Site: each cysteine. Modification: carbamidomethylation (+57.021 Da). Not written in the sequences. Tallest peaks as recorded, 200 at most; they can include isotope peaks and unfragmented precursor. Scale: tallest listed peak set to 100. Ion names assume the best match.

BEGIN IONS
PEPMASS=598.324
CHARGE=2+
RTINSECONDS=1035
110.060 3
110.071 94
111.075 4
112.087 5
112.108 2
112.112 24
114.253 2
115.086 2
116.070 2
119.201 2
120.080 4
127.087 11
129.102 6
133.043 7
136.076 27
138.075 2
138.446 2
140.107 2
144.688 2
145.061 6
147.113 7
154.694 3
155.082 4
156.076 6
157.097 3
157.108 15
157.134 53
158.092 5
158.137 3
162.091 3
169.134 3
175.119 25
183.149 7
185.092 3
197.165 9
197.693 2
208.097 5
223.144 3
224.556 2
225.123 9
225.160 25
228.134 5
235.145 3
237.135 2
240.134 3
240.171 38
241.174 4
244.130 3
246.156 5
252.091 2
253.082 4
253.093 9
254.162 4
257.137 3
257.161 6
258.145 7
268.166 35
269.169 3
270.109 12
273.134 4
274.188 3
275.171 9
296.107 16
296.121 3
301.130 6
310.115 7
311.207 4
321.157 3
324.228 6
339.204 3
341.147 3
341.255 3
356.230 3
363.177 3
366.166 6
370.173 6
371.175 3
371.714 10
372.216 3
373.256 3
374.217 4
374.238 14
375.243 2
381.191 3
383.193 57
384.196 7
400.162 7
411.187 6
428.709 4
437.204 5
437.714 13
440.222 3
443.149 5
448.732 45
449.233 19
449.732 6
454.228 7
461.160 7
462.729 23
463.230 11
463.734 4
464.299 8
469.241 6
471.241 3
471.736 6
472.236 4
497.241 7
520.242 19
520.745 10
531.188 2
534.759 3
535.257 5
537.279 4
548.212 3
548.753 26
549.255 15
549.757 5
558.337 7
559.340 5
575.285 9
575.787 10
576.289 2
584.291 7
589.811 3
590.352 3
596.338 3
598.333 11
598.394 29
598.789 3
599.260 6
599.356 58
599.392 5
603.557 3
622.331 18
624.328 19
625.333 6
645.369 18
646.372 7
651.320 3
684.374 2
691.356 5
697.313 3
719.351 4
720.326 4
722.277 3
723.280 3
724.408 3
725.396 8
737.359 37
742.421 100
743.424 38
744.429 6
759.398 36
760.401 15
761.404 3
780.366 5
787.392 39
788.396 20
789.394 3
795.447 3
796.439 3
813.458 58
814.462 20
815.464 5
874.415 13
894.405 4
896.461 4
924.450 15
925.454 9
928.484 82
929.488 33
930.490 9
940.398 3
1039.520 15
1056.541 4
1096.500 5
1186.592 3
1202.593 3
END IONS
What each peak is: 112.087 (imm. R-NH3), 112.112 (a1), 140.107 (b1), 157.108 (y1-H2O), 158.092 (y1-NH3), 175.119 (y1), 240.171 (a2), 241.174 (a2 isotope), 257.161 (y2-NH3), 268.166 (b2), 269.169 (b2 isotope), 274.188 (y2), 356.230 (y3-NH3), 366.166 (b3-NH3), 370.173 (internal-PSGQ), 371.175 (internal-PSGQ isotope), 371.714 (y7 2+), 372.216 (y7 2+ isotope), 373.256 (y3), 383.193 (b3), 384.196 (b3 isotope), 437.204 (b4-NH3), 454.228 (b4), 469.241 (internal-PSGQV), 558.337 (y5), 559.340 (y5 isotope), 589.811 (parent-NH3 2+), 645.369 (y6), 646.372 (y6 isotope), 724.408 (y7-H2O), 725.396 (y7-NH3), 742.421 (y7), 743.424 (y7 isotope), 744.429 (y7 2nd isotope), 795.447 (y8-H2O), 796.439 (y8-NH3), 813.458 (y8), 814.462 (y8 isotope), 815.464 (y8 2nd isotope), 928.484 (y9), 929.488 (y9 isotope), 930.490 (y9 2nd isotope), 1039.520 (y10-NH3), 1056.541 (y10)
Best match: [+26.0157]-LQDAPSGQVVR, 90%
Mods: an acetaldehyde adduct on the N-terminus
Explained intensity: 37%
Bonds covered: 9 of 10
Observed mass: 1194.633 Da
Residues the ladder does not order: G7-Q8

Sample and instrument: The protein sample was treated with trypsin for digestion. Recorded on Q Exactive.